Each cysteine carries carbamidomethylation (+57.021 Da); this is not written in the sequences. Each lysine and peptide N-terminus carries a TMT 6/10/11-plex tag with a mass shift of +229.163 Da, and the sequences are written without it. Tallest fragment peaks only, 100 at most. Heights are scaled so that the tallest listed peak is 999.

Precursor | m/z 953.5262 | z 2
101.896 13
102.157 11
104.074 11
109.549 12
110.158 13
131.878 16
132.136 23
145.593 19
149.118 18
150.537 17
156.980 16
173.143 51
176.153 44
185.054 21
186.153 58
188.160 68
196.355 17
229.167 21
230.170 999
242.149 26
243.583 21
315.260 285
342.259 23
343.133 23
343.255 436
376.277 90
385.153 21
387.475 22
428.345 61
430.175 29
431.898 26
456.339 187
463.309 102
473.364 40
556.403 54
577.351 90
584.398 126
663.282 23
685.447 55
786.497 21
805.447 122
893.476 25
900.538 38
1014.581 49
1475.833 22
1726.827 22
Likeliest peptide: LLQTTNNSPMNSK
Match confidence: 99%
Formula: C75[13C]8H142N20[15N]2O26S
Monoisotopic mass: 1905.0395 Da
Error: -0.9 ppm
Explained intensity: 79%
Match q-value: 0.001
Precursor neutral mass: 1905.038 Da
Stretches of unproven order: P9-M10
Peak annotations: cleaved tag 230.170 | b1 343.255 | a1 315.260 | b2 456.339 | b3 584.398 | y5 805.447 | y2 463.309 | y3 577.351 | y1 376.277 | a2 428.345 | b4 685.447 | a3 556.403 | b7 1014.581 | b6 900.538 | internal NSPM 430.175 | internal LQ 242.149 | b5 786.497

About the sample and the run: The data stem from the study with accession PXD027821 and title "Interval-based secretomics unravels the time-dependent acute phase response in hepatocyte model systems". The origin of the sample is Homo sapiens. Recorded for this sample: material: secretome (cell culture supernatant). Peptides were produced with trypsin as the protease. The data come from Q Exactive.